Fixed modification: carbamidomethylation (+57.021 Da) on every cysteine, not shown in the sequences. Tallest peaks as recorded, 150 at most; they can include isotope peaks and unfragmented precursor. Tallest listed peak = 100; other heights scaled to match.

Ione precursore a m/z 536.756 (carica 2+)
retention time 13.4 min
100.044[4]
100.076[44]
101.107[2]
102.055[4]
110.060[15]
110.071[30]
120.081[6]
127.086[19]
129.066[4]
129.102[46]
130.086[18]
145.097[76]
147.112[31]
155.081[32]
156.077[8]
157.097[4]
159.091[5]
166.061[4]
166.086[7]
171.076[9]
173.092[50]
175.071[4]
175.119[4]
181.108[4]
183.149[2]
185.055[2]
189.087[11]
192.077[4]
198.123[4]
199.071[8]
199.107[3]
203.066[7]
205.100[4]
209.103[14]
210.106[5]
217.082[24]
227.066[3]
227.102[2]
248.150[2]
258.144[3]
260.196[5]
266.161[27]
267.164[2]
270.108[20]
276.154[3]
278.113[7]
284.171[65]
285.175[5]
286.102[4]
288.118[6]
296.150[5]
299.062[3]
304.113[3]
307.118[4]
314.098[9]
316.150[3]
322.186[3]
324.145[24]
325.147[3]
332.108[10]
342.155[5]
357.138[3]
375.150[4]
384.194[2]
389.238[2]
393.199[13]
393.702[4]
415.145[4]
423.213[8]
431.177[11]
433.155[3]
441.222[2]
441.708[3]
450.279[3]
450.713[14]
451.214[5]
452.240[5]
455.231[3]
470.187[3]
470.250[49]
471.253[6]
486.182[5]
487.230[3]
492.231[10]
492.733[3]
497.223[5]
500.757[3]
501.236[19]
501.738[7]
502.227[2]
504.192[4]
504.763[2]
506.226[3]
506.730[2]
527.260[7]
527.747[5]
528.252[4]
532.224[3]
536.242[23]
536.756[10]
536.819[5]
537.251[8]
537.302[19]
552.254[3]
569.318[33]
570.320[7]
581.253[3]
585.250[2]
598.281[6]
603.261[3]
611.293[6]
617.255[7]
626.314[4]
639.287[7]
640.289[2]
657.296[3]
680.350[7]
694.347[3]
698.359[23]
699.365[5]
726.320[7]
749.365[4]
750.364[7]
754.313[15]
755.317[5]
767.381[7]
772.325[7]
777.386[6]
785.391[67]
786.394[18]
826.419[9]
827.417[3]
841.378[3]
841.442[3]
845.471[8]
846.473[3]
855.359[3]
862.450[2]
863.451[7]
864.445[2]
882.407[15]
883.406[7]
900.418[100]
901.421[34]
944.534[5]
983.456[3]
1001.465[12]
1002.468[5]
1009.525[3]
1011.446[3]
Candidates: {"ATDSEVWHK": "99%"}
Share of listed intensity explained: 71%; Protein's organism: Homo sapiens; Order not shown by the fragments: none
Fragment ions: 147.112 -> y1, 284.171 -> y2, 470.250 -> y3, 569.318 -> y4, 698.359 -> y5, 785.391 -> y6, 393.199 -> y6++, 900.418 -> y7, 450.713 -> y7++, 1001.465 -> y8, 501.236 -> y8++, 173.092 -> b2, 288.118 -> b3, 375.150 -> b4, 504.192 -> b5, 603.261 -> b6, 129.102 -> y1-H2O, 130.086 -> y1-NH3, 266.161 -> y2-H2O, 452.240 -> y3-H2O, 680.350 -> y5-H2O, 767.381 -> y6-H2O, 384.194 -> y6-H2O++, 882.407 -> y7-H2O, 441.708 -> y7-H2O++, 983.456 -> y8-H2O, 492.231 -> y8-H2O++, 155.081 -> b2-H2O, 270.108 -> b3-H2O, 357.138 -> b4-H2O, 486.182 -> b5-H2O, 585.250 -> b6-H2O, 145.097 -> a2, 527.747 -> p-H2O++, 536.756 -> p++, 175.071 -> int(DS-CO), 185.055 -> int(DS-H2O), 189.087 -> int(TD-CO), 199.071 -> int(TD-H2O), 203.066 -> int(DS), 217.082 -> int(TD), 286.102 -> int(TDS-H2O), 296.150 -> int(WH-CO), 304.113 -> int(TDS), 314.098 -> int(DSE-H2O), 316.150 -> int(SEV), 324.145 -> int(WH), 332.108 -> int(DSE), 423.213 -> int(VWH), 431.177 -> int(DSEV), 433.155 -> int(TDSE), 502.227 -> int(SEVW), 552.254 -> int(EVWH), 101.107 -> immonium K, 102.055 -> immonium E, 110.071 -> immonium H, 159.091 -> immonium W, 267.164 -> y2-H2O M+1, 285.175 -> y2 M+1, 325.147 -> int(WH) M+1, 393.702 -> y6++ M+1, 451.214 -> y7++ M+1, 471.253 -> y3 M+1, 492.733 -> y8-H2O++ M+1, 501.738 -> y8++ M+1, 528.252 -> p-H2O++ M+1, 570.320 -> y4 M+1, 699.365 -> y5 M+1, 786.394 -> y6 M+1, 883.406 -> y7-H2O M+1, 901.421 -> y7 M+1, 1002.468 -> y8 M+1

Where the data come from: The origin of the sample is Homo sapiens. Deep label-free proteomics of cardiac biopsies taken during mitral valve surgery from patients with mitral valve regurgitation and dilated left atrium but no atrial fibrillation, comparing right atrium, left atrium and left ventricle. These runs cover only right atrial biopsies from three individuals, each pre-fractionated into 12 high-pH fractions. The sample: material: right atrium biopsy; clinical group: mitral valve regurgitation; fraction: 12. Digestion of the proteins employed trypsin. Which instrument and fragmentation? Q Exactive and HCD.